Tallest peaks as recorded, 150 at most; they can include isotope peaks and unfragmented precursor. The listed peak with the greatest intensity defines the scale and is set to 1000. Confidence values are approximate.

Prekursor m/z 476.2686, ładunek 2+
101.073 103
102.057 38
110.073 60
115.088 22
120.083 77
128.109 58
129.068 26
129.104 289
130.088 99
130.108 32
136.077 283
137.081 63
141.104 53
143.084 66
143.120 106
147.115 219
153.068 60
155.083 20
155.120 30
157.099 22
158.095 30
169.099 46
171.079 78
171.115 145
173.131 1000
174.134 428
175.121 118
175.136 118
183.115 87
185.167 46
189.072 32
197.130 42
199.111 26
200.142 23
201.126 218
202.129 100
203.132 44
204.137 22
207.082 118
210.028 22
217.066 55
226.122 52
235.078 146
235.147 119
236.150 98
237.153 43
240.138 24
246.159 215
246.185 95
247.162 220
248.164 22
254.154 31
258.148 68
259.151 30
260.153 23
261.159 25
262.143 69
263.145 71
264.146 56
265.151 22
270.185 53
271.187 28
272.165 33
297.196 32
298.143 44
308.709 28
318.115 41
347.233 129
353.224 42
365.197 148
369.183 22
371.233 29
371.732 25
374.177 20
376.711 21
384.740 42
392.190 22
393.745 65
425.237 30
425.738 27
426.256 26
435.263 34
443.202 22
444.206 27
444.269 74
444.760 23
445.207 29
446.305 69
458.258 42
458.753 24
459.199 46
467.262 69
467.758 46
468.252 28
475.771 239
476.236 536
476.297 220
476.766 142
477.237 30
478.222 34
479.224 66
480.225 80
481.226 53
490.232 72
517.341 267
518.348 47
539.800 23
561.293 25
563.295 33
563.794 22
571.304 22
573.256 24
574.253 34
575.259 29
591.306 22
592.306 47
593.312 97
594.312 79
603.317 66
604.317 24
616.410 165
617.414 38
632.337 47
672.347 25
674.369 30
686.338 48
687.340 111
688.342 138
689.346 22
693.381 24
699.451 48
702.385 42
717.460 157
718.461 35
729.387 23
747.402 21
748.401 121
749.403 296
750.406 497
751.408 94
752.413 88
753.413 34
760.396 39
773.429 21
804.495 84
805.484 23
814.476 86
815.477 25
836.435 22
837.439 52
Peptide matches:
1. M[Oxidation]STVAVTVK | 0.99
PTMs: oxidation on M1
Formula: C40H74N10O14S
Backbone bonds with an ion: 8 of 8
Cleavage: one end was not made by the enzyme
Order not fixed by the main ion series: none
Assigned peaks:
y1-H2O: 129.10
y1-NH3: 130.09
y1-H2O M+1: 130.11
y1: 147.12
b2-CH4SO: 171.08
a2: 207.08
b2-H2O: 217.07
b2: 235.08
y2: 246.19
TVA-H2O internal: 254.15
VAV internal: 270.19
TVA internal: 272.17
y6^2: 308.71
b3-H2O: 318.12
y3: 347.23
TVAV internal: 371.23
y8-H2O^2: 393.75
precursor-CH4SO^2: 444.27
y4: 446.31
precursor-H2O^2: 467.26
precursor-NH3^2: 467.76
y5: 517.34
y5 M+1: 518.35
y6: 616.41
y6 M+1: 617.41
b7-H2O: 688.34
b7-H2O M+1: 689.35
y7-H2O: 699.45
y7: 717.46
y7 M+1: 718.46
y8: 804.50

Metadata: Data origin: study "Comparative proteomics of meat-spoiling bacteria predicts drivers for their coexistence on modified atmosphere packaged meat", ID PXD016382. Experimental condition: material: bacterial cells; medium: meat simulation medium; time: exponential growth phase. Protease used: trypsin. Run on Q Exactive HF-X, fragmented with HCD.